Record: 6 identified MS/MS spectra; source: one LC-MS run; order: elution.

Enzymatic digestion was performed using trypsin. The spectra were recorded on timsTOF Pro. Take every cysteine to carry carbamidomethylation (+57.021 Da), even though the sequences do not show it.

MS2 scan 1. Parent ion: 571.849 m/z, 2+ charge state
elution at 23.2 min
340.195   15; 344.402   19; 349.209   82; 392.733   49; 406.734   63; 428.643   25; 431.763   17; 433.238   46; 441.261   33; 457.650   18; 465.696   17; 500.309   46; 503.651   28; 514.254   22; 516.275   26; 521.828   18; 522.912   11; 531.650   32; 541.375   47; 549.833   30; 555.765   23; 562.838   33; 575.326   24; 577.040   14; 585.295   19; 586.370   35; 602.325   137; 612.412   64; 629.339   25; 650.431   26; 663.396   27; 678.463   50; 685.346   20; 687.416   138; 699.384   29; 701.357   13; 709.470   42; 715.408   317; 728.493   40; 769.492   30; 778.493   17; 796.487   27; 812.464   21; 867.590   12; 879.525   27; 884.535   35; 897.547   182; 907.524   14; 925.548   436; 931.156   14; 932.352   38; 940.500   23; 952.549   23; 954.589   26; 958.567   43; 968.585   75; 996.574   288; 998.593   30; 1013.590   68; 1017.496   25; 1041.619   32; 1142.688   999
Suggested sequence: TSSVRALPLAK
ID confidence: high
Intensity explained: 70%; Backbone bonds with an ion: 7 of 10
Interpreted peaks: 349.21 = b7-H2O 2+, 406.73 = b8 2+, 514.25 = b5-NH3, 541.38 = y5, 562.84 = precursor-H2O 2+, 585.30 = b6-NH3, 602.33 = b6, 612.41 = y6, 687.42 = a7, 715.41 = b7, 812.46 = b8, 867.59 = y8, 897.55 = a9, 907.52 = b9-H2O, 925.55 = b9, 968.59 = a10, 996.57 = b10, 1142.69 = precursor

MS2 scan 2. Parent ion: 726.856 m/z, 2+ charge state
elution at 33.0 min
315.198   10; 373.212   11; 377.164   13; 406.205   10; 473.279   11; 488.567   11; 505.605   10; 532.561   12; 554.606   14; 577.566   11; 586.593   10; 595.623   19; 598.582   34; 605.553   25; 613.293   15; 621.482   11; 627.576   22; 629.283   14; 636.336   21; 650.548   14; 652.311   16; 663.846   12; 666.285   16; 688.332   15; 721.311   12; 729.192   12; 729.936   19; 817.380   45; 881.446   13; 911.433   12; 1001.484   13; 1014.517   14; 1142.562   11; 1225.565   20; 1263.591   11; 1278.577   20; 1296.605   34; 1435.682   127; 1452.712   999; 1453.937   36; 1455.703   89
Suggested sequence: RAPEAYEYLANR
ID confidence: fairly high
Intensity explained: 65%; Backbone bonds with an ion: 6 of 11
Interpreted peaks: 473.28 = y4, 613.29 = y10 2+, 636.34 = y5, 688.33 = b6, 817.38 = b7, 911.43 = y7-NH3, 1225.57 = y10, 1278.58 = b11, 1296.61 = y11, 1452.71 = precursor

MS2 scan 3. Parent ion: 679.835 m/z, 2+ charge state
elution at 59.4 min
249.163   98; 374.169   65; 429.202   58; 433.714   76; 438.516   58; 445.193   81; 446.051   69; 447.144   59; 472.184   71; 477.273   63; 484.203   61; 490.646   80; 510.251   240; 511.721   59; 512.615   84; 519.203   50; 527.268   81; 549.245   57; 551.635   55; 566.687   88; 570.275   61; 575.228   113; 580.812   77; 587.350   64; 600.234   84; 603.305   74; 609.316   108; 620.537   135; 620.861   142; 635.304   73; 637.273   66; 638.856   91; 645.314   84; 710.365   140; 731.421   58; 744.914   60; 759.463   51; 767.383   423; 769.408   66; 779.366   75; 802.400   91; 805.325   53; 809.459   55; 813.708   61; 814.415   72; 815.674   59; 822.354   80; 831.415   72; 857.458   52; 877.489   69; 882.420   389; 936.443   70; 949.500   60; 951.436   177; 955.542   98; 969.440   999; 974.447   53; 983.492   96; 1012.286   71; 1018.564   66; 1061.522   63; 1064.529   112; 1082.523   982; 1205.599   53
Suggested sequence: YLISDGTVDFTK
ID confidence: high
Intensity explained: 47%; Backbone bonds with an ion: 7 of 11
Interpreted peaks: 510.25 = y4, 609.32 = y5, 710.37 = y6, 767.38 = y7, 831.42 = b8-H2O, 882.42 = y8, 951.44 = y9-H2O, 969.44 = y9, 1082.52 = y10

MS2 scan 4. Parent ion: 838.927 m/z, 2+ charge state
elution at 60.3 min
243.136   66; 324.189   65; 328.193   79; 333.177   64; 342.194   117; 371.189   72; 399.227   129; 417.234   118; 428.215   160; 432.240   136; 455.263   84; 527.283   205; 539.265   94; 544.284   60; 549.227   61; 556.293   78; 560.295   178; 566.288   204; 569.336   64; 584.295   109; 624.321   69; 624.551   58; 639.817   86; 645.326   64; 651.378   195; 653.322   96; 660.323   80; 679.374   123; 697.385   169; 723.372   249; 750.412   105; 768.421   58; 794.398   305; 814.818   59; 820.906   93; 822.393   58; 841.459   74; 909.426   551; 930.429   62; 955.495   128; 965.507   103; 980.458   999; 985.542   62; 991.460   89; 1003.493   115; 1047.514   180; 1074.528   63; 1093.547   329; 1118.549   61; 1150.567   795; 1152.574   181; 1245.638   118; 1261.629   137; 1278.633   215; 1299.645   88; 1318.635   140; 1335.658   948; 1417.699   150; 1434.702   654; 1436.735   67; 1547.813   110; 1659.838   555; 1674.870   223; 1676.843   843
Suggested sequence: ELVGQGIADAYQVADK
ID confidence: high
Intensity explained: 68%; Backbone bonds with an ion: 13 of 15
Interpreted peaks: 243.14 = b2, 324.19 = b3-H2O, 333.18 = y3, 371.19 = internal IADA, 399.23 = b4, 432.24 = y4, 527.28 = b5, 560.30 = y5, 566.29 = b6-H2O, 584.30 = b6, 639.82 = y12 2+, 679.37 = b7-H2O, 697.39 = b7, 723.37 = y6, 750.41 = b8-H2O, 768.42 = b8, 794.40 = y7, 909.43 = y8, 980.46 = y9, 1093.55 = y10, 1150.57 = y11, 1261.63 = y12-NH3, 1278.63 = y12, 1318.64 = y13-NH3, 1335.66 = y13, 1417.70 = y14-NH3, 1434.70 = y14, 1547.81 = y15, 1676.84 = precursor

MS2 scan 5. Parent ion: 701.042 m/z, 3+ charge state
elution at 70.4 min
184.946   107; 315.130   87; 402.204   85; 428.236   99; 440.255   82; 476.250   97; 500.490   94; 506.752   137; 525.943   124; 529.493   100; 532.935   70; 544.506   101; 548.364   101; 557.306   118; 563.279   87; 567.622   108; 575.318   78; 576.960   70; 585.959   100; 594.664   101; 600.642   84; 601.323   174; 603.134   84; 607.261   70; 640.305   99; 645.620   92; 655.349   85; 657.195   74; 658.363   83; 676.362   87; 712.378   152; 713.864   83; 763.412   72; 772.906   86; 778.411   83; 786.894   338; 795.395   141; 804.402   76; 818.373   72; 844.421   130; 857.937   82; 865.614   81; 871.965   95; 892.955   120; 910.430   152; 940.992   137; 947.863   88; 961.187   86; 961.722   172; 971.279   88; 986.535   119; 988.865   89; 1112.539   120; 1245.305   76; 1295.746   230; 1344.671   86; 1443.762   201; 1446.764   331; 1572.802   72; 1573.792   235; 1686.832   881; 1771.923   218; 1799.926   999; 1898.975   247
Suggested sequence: VQFTVTTGQKGPQAENIVAL
ID confidence: fairly high
Intensity explained: 43%; Backbone bonds with an ion: 8 of 19
Interpreted peaks: 315.13 = internal AEN, 476.25 = b4, 557.31 = b5-H2O, 575.32 = b5, 658.36 = b6-H2O, 676.36 = b6, 712.38 = y7-NH3, 713.86 = b14-NH3 2+, 786.89 = b15 2+, 940.99 = b18-H2O 2+, 1443.76 = b14, 1572.80 = b15, 1686.83 = b16, 1771.92 = a17, 1799.93 = b17, 1898.98 = b18

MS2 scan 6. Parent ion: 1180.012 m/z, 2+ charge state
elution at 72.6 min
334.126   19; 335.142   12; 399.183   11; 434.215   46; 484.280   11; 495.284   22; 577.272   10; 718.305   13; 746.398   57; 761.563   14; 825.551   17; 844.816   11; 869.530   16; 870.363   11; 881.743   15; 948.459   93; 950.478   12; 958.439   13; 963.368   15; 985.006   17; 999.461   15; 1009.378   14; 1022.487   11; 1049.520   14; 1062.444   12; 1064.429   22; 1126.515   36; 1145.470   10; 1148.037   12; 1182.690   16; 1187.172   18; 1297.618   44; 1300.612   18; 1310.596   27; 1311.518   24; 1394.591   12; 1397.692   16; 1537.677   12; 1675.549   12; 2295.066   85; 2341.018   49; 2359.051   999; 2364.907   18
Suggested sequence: M(ox)GAGIIECDVTFTSDQALVCR
ID confidence: fairly high
Intensity explained: 16%; Backbone bonds with an ion: 5 of 20
Interpreted peaks: 434.22 = y3, 746.40 = y6, 948.46 = y8, 1049.52 = y9, 1062.44 = b10, 1148.04 = precursor-CH4SO 2+, 1297.62 = y11, 1310.60 = b12